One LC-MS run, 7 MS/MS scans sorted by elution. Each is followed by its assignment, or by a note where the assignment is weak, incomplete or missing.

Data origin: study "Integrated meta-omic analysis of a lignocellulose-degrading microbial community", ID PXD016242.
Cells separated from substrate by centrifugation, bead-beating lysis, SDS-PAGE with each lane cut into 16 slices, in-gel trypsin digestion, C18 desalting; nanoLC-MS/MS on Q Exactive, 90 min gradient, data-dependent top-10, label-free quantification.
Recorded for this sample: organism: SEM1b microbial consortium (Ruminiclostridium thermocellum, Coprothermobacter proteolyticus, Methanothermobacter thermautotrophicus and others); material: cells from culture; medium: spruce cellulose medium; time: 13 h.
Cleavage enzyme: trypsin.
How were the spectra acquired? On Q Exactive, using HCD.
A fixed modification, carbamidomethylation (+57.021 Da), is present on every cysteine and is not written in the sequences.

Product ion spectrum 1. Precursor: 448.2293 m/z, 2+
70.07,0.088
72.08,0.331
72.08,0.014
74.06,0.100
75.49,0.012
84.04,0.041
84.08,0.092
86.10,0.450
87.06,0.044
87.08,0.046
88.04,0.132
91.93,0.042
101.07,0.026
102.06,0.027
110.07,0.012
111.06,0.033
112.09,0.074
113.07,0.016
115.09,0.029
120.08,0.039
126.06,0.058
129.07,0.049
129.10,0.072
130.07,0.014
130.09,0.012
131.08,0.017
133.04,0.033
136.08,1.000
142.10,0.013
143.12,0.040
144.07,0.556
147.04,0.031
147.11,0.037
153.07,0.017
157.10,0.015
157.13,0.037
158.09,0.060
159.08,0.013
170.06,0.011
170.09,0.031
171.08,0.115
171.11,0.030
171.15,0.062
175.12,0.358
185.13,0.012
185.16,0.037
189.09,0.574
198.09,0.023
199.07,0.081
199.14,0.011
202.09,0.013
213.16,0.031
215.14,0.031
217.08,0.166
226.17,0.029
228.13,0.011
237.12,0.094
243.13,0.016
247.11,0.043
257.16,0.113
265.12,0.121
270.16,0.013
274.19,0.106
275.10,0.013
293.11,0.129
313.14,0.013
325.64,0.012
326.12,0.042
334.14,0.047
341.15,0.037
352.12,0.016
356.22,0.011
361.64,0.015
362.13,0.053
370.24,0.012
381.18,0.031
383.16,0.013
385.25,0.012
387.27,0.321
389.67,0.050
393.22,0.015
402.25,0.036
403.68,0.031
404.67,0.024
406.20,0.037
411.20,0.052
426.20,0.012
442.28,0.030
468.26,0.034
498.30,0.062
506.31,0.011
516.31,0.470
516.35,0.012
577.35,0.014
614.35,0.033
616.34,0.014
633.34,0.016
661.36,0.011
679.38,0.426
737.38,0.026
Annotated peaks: {"175.12": "y1", "274.19": "y2", "387.27": "y3", "516.31": "y4", "679.38": "y5", "217.08": "b2", "158.09": "y1-NH3", "257.16": "y2-NH3", "370.24": "y3-NH3", "498.30": "y4-H2O", "661.36": "y5-H2O", "199.07": "b2-H2O", "362.13": "b3-H2O", "88.04": "a1", "189.09": "a2", "185.16": "IV-CO internal", "213.16": "IV internal", "215.14": "EI-CO internal", "237.12": "TY-CO internal", "243.13": "EI internal", "247.11": "TY-H2O internal", "265.12": "TY internal", "275.10": "YE-H2O internal", "293.11": "YE internal", "406.20": "YEI internal", "72.08": "imm. V", "74.06": "imm. T", "84.04": "imm. E-H2O", "86.10": "imm. L/I", "102.06": "imm. E", "112.09": "imm. R-NH3", "136.08": "imm. Y"}
Putative peptide: DTYEIVR
Confidence: 0.90

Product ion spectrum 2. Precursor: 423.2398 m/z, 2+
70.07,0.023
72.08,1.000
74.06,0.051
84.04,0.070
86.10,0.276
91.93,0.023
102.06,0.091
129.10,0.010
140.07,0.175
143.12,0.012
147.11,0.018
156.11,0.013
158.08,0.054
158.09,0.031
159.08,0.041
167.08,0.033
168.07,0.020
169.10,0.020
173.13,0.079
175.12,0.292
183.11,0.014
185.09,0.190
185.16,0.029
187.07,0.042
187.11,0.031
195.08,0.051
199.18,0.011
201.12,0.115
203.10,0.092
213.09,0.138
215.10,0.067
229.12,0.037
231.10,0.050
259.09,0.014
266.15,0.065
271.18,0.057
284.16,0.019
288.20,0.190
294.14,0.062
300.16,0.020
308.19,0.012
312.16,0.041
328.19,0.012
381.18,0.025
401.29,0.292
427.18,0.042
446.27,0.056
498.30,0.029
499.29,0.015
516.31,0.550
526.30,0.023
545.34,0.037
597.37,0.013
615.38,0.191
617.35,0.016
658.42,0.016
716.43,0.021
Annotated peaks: {"175.12": "y1", "288.20": "y2", "401.29": "y3", "516.31": "y4", "615.38": "y5", "308.19": "y5++", "716.43": "y6", "231.10": "b2", "158.09": "y1-NH3", "271.18": "y2-NH3", "498.30": "y4-H2O", "499.29": "y4-NH3", "597.37": "y5-H2O", "213.09": "b2-H2O", "312.16": "b3-H2O", "427.18": "b4-H2O", "102.06": "a1", "203.10": "a2", "173.13": "TV-CO internal", "183.11": "TV-H2O internal", "187.11": "VD-CO internal", "201.12": "TV internal", "215.10": "VD internal", "229.12": "DL internal", "328.19": "VDL internal", "72.08": "imm. V", "74.06": "imm. T", "84.04": "imm. E-H2O", "86.10": "imm. L/I"}
Putative peptide: ETVDLLR
Confidence: 0.98

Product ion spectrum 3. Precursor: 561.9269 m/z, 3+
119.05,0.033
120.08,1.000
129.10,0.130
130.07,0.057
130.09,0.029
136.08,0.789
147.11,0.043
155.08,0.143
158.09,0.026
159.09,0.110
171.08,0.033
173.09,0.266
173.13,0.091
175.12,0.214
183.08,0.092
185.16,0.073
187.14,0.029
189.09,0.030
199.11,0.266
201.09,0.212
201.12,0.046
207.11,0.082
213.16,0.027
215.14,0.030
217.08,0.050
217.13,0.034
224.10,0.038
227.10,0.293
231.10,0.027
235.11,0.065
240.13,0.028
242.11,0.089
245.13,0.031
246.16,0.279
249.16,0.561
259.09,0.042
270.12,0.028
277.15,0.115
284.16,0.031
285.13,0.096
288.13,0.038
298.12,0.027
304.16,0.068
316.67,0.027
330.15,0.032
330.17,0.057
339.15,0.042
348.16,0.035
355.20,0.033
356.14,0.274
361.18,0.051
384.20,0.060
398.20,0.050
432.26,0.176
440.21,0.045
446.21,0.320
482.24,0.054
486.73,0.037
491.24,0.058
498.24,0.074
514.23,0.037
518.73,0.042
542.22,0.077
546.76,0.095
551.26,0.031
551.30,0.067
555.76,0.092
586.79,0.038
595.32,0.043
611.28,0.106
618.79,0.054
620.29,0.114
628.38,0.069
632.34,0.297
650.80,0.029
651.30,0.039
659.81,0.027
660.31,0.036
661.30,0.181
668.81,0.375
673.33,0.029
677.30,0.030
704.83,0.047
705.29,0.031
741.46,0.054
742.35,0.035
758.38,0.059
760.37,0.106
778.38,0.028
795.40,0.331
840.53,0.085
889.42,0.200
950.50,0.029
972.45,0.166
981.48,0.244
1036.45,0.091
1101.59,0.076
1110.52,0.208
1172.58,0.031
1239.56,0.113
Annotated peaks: none
Putative peptide: none found
Several fragments fit a peptide of similar m/z: YIATSIM(ox)EVYHDAR (3+, m/z 562.27): y1 175.12, y2 246.16, b2 277.15, y3 361.18, y4 498.24, y5 661.30, y6 760.37, y7 889.42, y8 1036.45

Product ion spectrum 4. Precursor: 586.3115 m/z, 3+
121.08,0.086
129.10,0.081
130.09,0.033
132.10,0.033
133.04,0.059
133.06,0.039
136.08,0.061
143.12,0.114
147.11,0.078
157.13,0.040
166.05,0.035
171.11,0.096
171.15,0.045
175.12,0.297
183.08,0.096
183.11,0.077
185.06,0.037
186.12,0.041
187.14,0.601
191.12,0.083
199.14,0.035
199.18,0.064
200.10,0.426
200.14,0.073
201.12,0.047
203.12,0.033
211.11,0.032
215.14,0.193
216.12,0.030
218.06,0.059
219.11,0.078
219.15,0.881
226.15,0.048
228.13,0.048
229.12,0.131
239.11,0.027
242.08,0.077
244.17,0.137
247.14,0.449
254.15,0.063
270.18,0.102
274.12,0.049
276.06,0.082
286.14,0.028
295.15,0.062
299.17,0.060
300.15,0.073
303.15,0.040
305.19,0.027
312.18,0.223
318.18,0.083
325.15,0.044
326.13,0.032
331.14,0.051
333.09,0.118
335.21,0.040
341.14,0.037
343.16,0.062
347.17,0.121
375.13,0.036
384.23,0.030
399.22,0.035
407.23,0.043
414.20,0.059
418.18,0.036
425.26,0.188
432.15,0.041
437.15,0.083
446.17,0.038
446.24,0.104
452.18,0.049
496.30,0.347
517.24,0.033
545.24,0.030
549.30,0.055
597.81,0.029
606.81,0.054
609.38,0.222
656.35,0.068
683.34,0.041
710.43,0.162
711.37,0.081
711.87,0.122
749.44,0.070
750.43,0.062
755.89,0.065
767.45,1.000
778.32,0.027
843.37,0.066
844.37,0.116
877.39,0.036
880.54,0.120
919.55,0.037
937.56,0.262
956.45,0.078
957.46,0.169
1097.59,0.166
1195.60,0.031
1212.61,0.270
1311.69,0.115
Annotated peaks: none
Putative peptide: no confident match

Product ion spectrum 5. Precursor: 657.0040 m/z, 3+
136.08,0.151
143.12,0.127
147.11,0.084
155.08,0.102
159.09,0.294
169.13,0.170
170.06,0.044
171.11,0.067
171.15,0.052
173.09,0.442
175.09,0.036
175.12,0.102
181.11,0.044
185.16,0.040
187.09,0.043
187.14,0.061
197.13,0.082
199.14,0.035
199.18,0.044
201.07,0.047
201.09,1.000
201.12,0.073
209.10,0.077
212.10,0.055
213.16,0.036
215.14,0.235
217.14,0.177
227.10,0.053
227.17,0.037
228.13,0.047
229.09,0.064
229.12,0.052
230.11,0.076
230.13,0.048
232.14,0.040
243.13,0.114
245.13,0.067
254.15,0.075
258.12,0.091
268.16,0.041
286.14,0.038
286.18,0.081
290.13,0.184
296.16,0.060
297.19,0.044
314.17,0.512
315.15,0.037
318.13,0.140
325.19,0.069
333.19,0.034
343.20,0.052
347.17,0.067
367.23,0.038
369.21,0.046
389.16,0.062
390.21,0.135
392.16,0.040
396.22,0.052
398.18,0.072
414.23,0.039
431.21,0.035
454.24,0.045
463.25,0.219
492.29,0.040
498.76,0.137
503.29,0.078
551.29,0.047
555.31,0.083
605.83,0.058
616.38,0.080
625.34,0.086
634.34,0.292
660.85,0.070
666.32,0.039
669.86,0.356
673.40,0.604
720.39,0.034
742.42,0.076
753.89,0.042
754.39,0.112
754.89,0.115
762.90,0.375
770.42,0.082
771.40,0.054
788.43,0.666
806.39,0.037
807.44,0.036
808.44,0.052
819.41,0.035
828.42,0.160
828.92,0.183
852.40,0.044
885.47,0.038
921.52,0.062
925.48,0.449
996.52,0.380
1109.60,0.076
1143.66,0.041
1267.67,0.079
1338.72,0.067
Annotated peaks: none
Putative peptide: unidentified

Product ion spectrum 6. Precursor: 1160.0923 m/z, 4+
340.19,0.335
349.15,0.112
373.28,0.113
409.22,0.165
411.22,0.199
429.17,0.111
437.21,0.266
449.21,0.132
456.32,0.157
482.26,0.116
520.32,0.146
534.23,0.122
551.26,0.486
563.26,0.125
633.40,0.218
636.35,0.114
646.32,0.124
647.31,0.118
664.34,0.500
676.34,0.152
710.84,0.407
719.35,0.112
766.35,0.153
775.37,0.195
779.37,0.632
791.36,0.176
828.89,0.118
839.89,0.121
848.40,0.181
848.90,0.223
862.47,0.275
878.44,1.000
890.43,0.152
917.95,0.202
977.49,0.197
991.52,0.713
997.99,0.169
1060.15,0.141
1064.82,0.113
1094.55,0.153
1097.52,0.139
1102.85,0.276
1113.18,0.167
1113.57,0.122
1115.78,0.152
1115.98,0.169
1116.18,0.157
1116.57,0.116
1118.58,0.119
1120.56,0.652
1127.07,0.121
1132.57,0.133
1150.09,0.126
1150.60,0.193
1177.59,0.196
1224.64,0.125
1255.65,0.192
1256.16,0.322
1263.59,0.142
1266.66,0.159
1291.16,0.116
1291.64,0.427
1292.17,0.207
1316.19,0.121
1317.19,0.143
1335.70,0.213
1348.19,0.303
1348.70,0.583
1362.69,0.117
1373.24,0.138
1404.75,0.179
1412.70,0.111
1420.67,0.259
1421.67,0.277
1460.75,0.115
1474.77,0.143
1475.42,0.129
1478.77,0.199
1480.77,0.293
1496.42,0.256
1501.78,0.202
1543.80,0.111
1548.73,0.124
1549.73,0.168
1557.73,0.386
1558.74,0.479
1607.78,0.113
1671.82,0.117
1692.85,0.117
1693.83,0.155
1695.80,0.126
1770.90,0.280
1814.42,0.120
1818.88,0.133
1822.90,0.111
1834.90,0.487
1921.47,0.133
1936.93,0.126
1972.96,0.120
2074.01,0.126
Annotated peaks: none
Putative peptide: not identified

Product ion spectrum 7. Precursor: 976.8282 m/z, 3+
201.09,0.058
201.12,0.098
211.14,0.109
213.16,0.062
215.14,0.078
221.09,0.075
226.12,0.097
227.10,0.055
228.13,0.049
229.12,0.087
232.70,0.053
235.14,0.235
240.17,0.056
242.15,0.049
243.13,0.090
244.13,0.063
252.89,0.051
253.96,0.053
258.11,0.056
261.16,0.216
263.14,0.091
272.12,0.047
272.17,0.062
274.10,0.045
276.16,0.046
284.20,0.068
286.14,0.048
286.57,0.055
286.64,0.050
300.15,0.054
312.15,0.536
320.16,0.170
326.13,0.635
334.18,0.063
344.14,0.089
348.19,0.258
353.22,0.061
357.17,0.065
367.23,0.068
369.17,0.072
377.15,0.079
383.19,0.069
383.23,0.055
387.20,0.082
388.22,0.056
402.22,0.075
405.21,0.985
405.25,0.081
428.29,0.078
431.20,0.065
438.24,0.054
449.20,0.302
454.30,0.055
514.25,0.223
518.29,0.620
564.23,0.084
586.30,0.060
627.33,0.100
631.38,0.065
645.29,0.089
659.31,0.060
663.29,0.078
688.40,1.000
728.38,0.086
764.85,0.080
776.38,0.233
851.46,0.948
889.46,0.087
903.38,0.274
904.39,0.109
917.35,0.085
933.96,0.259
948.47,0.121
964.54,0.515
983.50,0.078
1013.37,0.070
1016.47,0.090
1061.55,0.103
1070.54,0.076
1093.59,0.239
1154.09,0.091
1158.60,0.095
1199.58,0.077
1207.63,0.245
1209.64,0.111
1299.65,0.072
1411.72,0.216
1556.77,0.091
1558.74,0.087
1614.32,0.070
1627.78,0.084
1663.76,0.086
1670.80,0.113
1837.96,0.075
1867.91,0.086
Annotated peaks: none
Putative peptide: unassigned